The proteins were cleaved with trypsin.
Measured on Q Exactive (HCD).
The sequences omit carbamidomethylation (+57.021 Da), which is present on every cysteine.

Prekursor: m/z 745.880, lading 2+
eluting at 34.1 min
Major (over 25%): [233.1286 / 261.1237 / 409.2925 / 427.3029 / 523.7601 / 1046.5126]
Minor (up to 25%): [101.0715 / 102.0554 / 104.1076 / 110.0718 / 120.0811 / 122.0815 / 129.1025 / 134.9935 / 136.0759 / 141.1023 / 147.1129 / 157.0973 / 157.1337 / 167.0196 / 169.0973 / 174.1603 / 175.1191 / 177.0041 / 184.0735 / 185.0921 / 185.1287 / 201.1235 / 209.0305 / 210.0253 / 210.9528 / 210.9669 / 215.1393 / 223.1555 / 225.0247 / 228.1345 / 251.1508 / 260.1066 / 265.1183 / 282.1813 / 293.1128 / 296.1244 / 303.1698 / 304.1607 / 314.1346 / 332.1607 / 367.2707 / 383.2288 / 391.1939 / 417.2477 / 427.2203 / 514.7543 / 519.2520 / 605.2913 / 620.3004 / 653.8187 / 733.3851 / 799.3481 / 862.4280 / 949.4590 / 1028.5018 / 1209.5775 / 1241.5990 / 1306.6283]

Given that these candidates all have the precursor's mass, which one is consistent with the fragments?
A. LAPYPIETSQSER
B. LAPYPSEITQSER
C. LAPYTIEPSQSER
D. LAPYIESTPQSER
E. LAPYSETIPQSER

Candidate B, LAPYPSEITQSER.

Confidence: 99%
Matched peaks:
101.07,imm. Q
102.06,imm. E
136.08,imm. Y
141.10,int. AP-CO
157.10,int. PS-CO
157.13,a2
169.10,int. AP
175.12,y1
185.09,int. PS
185.13,b2
215.14,int. IT
233.13,int. PY-CO
261.12,int. PY
282.18,b3
296.12,int. PSE-H2O
304.16,y2
314.13,int. PSE
332.16,int. APY
391.19,y3
427.22,int. PSEI
514.75,y9-H2O^2
519.25,y4
523.76,y9^2
605.29,y10^2
620.30,y5
653.82,y11^2
733.39,y6
862.43,y7
949.46,y8
1028.50,y9-H2O
1046.51,y9
1209.58,y10
1306.63,y11